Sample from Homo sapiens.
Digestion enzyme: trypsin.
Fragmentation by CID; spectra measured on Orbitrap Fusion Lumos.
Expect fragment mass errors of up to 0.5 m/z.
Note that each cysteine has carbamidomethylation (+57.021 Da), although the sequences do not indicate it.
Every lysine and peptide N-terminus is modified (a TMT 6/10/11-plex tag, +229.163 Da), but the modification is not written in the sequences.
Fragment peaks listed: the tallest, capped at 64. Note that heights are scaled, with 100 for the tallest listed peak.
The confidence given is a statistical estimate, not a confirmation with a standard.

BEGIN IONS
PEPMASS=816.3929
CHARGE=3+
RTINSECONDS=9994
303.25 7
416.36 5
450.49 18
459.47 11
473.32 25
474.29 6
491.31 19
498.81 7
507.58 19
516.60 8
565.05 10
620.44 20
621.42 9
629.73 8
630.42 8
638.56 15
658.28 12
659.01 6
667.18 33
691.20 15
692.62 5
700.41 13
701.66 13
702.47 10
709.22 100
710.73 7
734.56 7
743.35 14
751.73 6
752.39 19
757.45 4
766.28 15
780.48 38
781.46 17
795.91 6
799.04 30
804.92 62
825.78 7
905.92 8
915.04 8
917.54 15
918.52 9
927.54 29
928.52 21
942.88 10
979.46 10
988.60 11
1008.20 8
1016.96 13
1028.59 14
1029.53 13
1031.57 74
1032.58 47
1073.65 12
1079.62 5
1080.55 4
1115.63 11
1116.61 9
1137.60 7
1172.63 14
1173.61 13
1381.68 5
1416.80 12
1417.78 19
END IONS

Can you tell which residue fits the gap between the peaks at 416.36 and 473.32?
The residue matching the gap of 56.96 is glycine (G), residue mass 57.02.

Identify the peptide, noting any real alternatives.
SSSPNNTNPFGSTFCFGLQR
Reliability: 0.99

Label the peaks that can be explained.
303.25 = y2, 416.36 = y3, 473.32 = y4, 620.44 = y5, 780.48 = y6, 927.54 = y7, 1028.59 = y8, 1115.63 = y9, 1172.63 = y10, 1416.80 = y12, 709.22 = y12^2+, 766.28 = y13^2+, 491.31 = b3, 917.54 = b7, 459.47 = b7^2+, 1031.57 = b8, 565.05 = b9^2+, 638.56 = b10^2+, 667.18 = b11^2+, 474.29 = y4 13C, 621.42 = y5 13C, 781.46 = y6 13C, 918.52 = b7 13C, 928.52 = y7 13C, 1032.58 = b8 13C, 1116.61 = y9 13C, 1173.61 = y10 13C